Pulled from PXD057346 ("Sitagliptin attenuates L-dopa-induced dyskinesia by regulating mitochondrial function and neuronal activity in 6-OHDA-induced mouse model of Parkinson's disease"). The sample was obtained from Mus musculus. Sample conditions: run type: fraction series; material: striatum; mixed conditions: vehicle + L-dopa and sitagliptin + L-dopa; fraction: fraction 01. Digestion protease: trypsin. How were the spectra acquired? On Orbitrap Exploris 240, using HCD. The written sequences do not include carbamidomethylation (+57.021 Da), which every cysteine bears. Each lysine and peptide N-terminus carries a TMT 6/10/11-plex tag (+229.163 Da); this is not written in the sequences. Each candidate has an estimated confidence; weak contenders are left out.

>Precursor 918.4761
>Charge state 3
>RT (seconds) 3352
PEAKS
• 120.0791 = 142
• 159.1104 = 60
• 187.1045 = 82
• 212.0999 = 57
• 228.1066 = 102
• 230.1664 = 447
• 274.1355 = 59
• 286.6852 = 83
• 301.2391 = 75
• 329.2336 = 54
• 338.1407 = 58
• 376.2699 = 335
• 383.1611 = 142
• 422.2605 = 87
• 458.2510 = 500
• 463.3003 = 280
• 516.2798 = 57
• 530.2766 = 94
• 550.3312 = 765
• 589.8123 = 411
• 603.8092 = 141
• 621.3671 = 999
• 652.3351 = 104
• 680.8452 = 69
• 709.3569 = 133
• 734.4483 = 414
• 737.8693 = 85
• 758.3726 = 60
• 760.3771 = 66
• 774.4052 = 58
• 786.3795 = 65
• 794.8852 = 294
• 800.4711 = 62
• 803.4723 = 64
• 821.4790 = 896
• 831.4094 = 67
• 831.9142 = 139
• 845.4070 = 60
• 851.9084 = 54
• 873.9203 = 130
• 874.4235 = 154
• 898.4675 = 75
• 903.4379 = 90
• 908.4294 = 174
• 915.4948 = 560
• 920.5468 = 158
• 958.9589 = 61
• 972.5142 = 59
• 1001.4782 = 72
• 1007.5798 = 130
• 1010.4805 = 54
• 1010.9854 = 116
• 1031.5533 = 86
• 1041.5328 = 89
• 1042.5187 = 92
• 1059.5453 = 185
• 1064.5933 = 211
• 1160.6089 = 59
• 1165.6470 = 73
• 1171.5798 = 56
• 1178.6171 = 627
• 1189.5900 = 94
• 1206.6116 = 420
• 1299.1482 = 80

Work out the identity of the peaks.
[(376.2699, "y1"), (463.3003, "y2"), (550.3312, "y3"), (621.3671, "y4"), (734.4483, "y5"), (821.4790, "y6"), (920.5468, "y7"), (1007.5798, "y8"), (1064.5933, "y9"), (1165.6470, "y10"), (774.4052, "y15(2+)"), (329.2336, "b1"), (286.6852, "b3(2+)"), (800.4711, "b5"), (915.4948, "b6"), (458.2510, "b6(2+)"), (972.5142, "b7"), (1059.5453, "b8"), (530.2766, "b8(2+)"), (1206.6116, "b9"), (603.8092, "b9(2+)"), (652.3351, "b10(2+)"), (680.8452, "b11(2+)"), (709.3569, "b12(2+)"), (737.8693, "b13(2+)"), (794.8852, "b14(2+)"), (845.4070, "b15(2+)"), (873.9203, "b16(2+)"), (1010.4805, "b19(2+)"), (803.4723, "y6-H2O"), (898.4675, "b6-NH3"), (1041.5328, "b8-H2O"), (1042.5187, "b8-NH3"), (786.3795, "b14-NH3(2+)"), (908.4294, "b17-H2O(2+)"), (1001.4782, "b19-H2O(2+)"), (301.2391, "a1"), (1031.5533, "a8"), (1178.6171, "a9"), (159.1104, "int. SV-CO"), (187.1045, "int. SV"), (212.0999, "int. PGG"), (274.1355, "int. SVS"), (383.1611, "int. PGGGN"), (120.0791, "imm F"), (230.1664, "tag ion"), (874.4235, "b16(2+) 13C"), (1010.9854, "b19(2+) 13C")]

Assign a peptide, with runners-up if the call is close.
VSRVEDGSFPGGGNTGSVSLASSK (0.99)

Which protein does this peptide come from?
Protein enabled homolog (Enah, Q03173), residues 636 to 659.

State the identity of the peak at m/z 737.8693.
Ion: b13(2+). m/z: 737.8693. Corresponds to the first 13 residues (VSRVEDGSFPGGG), charge 2+.

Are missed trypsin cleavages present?
1 in total, after R3.

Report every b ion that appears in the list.
b1, b3, b5, b6, b7, b8, b9, b10, b11, b12, b13, b14, b15, b16 and b19.